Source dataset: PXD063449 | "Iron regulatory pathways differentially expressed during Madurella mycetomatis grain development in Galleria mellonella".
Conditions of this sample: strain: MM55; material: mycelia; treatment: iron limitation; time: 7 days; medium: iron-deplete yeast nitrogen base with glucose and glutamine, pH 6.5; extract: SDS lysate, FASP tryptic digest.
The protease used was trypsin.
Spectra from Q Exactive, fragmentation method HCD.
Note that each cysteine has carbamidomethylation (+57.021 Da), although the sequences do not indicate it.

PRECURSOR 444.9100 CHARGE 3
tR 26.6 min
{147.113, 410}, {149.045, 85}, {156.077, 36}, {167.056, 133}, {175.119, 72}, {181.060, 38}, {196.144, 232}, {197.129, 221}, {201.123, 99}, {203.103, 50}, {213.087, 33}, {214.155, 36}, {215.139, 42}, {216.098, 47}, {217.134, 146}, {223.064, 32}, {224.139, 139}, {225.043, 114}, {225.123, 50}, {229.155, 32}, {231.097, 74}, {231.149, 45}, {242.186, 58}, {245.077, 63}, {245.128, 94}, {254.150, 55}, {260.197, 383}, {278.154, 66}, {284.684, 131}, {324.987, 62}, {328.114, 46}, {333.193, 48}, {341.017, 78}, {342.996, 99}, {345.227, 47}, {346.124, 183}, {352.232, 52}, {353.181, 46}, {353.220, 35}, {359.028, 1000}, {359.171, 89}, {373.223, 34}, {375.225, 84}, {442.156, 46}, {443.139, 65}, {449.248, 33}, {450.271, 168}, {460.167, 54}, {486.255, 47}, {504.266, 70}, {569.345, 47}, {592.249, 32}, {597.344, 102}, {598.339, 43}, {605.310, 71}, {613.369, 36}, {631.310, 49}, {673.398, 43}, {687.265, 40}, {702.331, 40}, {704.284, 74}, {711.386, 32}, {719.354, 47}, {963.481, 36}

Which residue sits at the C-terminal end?
K (lysine).

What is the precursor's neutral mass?
Evaluating 3 × (m/z − 1.00728) gives 1331.708 Da.

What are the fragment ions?
147.113 (y1 +K), 260.197 (y2 +I), 375.225 (y3 +D), 504.266 (y4 +E), 605.310 (y5 +T), 719.354 (y6 +N), 963.481 (y8 +PF), 242.186 (y2-H2O), 486.255 (y4-H2O), 702.331 (y6-NH3), 224.139 (b2-H2O), 225.123 (b2-NH3), 352.232 (b3-H2O), 353.220 (b3-NH3), 450.271 (b4-NH3), 597.344 (b5-NH3), 711.386 (b6-NH3), 214.155 (a2), 328.114 (int TED-H2O), 346.124 (int TED), 359.171 (int PFN), 373.223 (int KPF), 460.167 (int NTED), 704.284 (int PFNTED)

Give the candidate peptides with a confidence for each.
QLKPFNTEDIK
Probability: 0.99

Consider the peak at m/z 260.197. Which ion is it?
The ion y2 accounts for m/z 260.197: the last 2 residues (IK), charge 1+.

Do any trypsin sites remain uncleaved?
Count: 0.